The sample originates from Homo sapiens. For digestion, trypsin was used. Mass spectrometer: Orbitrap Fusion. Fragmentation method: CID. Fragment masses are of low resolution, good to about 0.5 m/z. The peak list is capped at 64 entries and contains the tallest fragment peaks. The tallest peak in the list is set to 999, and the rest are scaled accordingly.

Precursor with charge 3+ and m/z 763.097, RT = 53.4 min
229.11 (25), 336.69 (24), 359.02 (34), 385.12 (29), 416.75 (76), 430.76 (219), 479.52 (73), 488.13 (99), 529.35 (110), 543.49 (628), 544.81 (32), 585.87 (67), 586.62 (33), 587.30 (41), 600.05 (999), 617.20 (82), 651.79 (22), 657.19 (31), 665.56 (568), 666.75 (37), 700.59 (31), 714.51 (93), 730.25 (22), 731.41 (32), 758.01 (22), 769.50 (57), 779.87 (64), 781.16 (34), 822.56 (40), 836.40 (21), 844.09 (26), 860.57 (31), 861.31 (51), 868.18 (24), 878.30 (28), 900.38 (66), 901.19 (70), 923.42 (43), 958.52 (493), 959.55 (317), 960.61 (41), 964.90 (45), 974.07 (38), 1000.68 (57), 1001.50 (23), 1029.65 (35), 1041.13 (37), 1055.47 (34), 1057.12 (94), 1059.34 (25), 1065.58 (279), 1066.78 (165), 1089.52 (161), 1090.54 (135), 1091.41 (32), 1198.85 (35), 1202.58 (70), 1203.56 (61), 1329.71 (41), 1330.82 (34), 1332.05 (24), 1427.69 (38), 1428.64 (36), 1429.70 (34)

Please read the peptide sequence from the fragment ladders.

The precursor has m/z 763.097 and charge 3+, which gives a neutral mass of 2286.269 Da.

Reading the y ions from the C-terminus, with water plus a proton (19.018) as the start:
y ion 488.13: +469.11 = an open gap
y ion 617.20: +129.07 = E
y ion 730.25: +113.05 = L/I
y ion 861.31: +131.06 = M
y ion 958.52: +97.21 = P
y ion 1089.52: +131.00 = M
y ion 1202.58: +113.06 = L/I
y ion 1427.69: +225.11 = perhaps P + Q (order unknown)
Interval from the last y ion to the full peptide (MH+): 859.59 = an open gap

b fragments, read from the N-terminus, starting with one proton (1.007):
b1 587.30: +586.29 = K(+229.16) with the terminal +229.16
b2 700.59: +113.29 = L/I
b3 860.57: +159.98 = C(+57.02)
b ion 1198.85: +338.28 = an open gap
b ion 1329.71: +130.86 = M

These steps get as far as (tmt)-K(tmt)LC(cam)[225.11]LMPMLE[469.11], leaving the gaps open. L stands for leucine or isoleucine, which have the same mass.

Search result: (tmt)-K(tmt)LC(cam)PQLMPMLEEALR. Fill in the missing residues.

225.11 = PQ (calculated 225.111)
469.11 = EALR (calculated 469.265)
Whole peptide: calculated 2286.267 Da, measured 2286.269.

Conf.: firm
Marked peaks:
488.13 → y4
617.20 → y5
730.25 → y6
861.31 → y7
958.52 → y8
1089.52 → y9
1202.58 → y10
1427.69 → y12
714.51 → y12++
587.30 → b1
700.59 → b2
860.57 → b3
430.76 → b3++
543.49 → b5++
1198.85 → b6
600.05 → b6++
1329.71 → b7
665.56 → b7++
900.38 → b11++
964.90 → b12++
1000.68 → b13++
1057.12 → b14++
959.55 → y8 isotope
1090.54 → y9 isotope
1203.56 → y10 isotope
1428.64 → y12 isotope